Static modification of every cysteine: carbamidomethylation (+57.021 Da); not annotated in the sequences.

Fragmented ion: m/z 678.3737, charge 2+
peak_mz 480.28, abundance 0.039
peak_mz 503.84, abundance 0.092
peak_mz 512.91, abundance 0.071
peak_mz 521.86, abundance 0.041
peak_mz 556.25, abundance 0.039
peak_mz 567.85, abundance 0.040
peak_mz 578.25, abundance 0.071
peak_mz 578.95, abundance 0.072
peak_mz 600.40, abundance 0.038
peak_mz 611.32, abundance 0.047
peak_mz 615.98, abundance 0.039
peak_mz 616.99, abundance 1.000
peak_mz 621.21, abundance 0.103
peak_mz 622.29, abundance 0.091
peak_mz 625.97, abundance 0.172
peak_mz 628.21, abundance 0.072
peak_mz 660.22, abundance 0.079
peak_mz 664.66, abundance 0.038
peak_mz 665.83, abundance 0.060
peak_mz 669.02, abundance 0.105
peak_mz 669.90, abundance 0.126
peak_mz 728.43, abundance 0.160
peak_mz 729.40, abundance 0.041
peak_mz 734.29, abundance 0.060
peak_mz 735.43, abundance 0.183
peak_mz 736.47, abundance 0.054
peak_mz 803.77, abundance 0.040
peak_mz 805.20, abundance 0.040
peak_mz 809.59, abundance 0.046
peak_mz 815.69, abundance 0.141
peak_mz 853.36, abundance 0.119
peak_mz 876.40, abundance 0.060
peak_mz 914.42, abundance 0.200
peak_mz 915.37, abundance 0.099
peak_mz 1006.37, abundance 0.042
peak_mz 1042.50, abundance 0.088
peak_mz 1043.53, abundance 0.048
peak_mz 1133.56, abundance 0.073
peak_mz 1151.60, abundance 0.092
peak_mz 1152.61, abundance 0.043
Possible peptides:
1. ILPGVAALDEATVS - good
PTMs: none
Precursor mass error: -1.1 ppm
Cleavages seen: 4 of 13
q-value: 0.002
Species: Ceratopteris richardii
Specificity: one end was not made by the enzyme
Ions assigned: 735.43 b8+, 621.21 y6+, 1151.60 b12+, 1133.56 b12-H2O+, 734.29 y7+, 876.40 y9+, 736.47 b8+ iso1, 1152.61 b12+ iso1, 480.28 b5+

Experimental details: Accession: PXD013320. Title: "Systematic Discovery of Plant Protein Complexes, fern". Material from Ceratopteris richardii was analysed. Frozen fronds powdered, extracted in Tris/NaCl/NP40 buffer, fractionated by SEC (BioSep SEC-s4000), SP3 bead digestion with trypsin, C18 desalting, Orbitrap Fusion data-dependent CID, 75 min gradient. Experimental condition: run type: fraction series; material: frond extract; extract: native extract, size exclusion chromatography. Enzyme used for proteolysis: trypsin. Instrument of acquisition: Orbitrap Fusion. Fragment masses are of low resolution, good to about 0.5 m/z.